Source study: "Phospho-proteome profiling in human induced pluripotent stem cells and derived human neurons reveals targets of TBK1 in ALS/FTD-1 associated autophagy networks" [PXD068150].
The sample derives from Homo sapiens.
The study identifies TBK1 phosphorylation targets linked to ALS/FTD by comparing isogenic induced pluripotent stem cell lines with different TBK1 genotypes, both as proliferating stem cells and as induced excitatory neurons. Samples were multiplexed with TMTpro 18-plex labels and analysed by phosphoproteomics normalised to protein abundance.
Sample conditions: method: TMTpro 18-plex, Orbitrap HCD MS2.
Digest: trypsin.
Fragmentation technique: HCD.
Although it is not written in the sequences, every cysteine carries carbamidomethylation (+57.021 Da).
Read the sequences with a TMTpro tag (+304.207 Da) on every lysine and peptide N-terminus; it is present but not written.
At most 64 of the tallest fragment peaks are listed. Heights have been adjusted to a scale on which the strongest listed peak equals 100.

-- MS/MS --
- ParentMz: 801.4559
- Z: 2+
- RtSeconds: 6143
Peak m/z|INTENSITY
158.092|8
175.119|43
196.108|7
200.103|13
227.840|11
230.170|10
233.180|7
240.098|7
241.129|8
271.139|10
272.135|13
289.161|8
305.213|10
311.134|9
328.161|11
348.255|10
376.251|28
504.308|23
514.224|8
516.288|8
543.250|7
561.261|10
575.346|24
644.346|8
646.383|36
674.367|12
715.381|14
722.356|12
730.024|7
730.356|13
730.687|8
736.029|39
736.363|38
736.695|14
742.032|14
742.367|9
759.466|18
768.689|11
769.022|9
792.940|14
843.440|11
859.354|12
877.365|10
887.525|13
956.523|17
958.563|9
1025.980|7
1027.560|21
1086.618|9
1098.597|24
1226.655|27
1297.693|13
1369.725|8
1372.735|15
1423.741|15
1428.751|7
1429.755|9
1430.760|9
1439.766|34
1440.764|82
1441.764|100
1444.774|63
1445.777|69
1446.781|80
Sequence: AQAALQAQQVNR [99%]
Modifications: only the fixed ones; Theoretical neutral mass: 1600.8970 Da; Cleavages seen: 10 of 11; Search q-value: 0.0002; Protein: Transcription initiation factor TFIID subunit 6 (TAF6, P49848); Residues: 468-479; Taxon: Homo sapiens; Neutral mass: 1600.897 Da; Residues whose order the peaks leave open: Q9-V10
Peak labels: y1-NH3 = 158.092, y1 = 175.119, internal QAA = 271.139, y2-NH3 = 272.135, y2 = 289.161, tag ion = 305.213, internal QAQ = 328.161, a1 = 348.255, b1 = 376.251, b2 = 504.308, y4 = 516.288, b3 = 575.346, y5 = 644.346, b4 = 646.383, y6 = 715.381, b5 = 759.466, precursor-NH3++ = 792.940, y7 = 843.440, b6 = 887.525, y8 = 956.523, b7 = 958.563, y9 = 1027.560, b8 = 1086.618, y10 = 1098.597, y11 = 1226.655